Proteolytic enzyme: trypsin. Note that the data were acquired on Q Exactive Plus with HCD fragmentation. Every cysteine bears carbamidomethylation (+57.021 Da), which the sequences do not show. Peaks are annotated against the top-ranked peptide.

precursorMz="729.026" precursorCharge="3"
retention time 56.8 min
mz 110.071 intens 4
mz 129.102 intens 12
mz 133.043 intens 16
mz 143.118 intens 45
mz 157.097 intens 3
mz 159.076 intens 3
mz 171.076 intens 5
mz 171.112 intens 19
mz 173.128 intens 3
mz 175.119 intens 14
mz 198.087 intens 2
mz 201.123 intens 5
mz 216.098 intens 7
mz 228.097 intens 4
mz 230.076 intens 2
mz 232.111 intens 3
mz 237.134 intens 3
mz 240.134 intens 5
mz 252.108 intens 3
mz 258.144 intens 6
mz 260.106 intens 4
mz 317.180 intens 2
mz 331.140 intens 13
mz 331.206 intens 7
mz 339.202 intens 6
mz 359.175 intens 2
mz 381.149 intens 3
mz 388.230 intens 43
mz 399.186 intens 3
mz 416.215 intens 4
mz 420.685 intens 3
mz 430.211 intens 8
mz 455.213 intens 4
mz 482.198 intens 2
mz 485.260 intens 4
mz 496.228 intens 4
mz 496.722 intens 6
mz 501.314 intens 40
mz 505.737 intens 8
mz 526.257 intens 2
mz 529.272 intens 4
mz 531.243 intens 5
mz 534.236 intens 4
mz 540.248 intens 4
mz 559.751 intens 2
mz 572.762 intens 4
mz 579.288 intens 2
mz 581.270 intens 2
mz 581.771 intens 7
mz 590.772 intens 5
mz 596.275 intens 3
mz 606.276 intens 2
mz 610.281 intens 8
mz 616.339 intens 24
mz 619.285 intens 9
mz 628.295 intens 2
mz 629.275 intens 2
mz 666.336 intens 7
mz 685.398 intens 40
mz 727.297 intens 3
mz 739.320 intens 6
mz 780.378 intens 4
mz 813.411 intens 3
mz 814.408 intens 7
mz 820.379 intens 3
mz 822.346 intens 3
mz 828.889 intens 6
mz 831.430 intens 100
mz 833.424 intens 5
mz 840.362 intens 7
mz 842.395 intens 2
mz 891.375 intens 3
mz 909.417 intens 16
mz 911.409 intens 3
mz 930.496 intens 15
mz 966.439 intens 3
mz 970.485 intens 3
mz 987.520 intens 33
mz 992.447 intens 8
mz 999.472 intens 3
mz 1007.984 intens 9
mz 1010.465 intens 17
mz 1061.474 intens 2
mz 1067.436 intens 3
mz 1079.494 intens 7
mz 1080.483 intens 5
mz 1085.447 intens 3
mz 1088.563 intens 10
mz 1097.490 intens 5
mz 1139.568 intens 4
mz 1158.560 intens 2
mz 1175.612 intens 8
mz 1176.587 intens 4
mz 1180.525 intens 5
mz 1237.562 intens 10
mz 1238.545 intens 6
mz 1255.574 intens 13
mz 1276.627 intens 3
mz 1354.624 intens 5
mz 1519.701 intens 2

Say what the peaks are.
y1 +R (175.119); y3 +GV (331.206); y4 +G (388.230); y5 +I (501.314); y6 +D (616.339); y8 +TN (831.430); y8++ (416.215); y9 +V (930.496); y10 +G (987.520); y11 +T (1088.563); y12 +S (1175.612); y13 +T (1276.627); y15 +NE (1519.701); y16++ +H (828.889); y19++ +CVV (1007.984); b2 +AV (171.112); b3 +C (331.140); b4 +V (430.211); b5 +V (529.272); b6 +H (666.336); b7 +N (780.378); b8 +E (909.417); b8++ (455.213); b9 +T (1010.465); b9++ (505.737); b10 +S (1097.490); b12 +TG (1255.574); b12++ (628.295); b13 +V (1354.624); y8-H2O (813.411); y8-NH3 (814.408); y10-NH3 (970.485); y10-H2O++ (485.260); y12-NH3 (1158.560); y12-H2O++ (579.288); y16-NH3++ (820.379); y19-NH3++ (999.472); b9-H2O (992.447); b10-H2O (1079.494); b10-NH3 (1080.483); b10-H2O++ (540.248); b11-H2O (1180.525); b11-H2O++ (590.772); b12-H2O (1237.562); b12-NH3 (1238.545); b12-H2O++ (619.285); a2 (143.118); int(GV-CO) (129.102); int(GV) (157.097); int(TG) (159.076); int(VT-CO) (173.128); int(TN-H2O) (198.087); int(VT) (201.123); int(TN) (216.098); int(ND) (230.076); int(VC-CO) (232.111); int(VH) (237.134); int(TGV-H2O) (240.134); int(HN) (252.108); int(TGV) (258.144); int(VC) (260.106); int(VCV) (359.175); int(HNE) (381.149); int(HNET) (482.198); int(CVVH) (496.228); imm. H (110.071); imm. C(cam) (133.043)

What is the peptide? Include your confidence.
AVCVVHNETSTGVTNDIGGVR
Reliability: near certain

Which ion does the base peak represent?
m/z: 831.430 | Ion: y8 | Description: the last 8 residues (TNDIGGVR), charge 1+

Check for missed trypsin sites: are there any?
No, none.

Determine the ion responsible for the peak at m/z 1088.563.
m/z 1088.563 = y11; the last 11 residues (TGVTNDIGGVR), charge 1+.